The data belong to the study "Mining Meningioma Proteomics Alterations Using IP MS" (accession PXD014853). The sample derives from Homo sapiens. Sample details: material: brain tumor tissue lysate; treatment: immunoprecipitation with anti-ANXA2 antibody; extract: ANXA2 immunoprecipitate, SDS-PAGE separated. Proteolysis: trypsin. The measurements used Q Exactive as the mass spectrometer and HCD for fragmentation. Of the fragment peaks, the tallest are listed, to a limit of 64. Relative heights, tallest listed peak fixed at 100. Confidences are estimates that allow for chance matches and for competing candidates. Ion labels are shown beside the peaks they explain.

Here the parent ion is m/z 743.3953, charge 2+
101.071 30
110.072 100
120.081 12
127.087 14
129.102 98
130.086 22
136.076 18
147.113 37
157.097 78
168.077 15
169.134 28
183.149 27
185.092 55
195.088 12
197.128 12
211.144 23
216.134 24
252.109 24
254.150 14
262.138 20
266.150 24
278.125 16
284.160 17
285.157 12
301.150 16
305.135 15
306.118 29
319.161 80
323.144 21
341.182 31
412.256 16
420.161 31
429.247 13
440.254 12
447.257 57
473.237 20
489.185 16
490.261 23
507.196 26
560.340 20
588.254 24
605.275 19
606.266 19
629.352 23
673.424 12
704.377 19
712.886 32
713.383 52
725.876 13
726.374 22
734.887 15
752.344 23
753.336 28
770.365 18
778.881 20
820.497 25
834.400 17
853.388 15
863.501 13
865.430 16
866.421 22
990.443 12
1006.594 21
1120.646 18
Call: no confident match
Observed mass: 1484.776 Da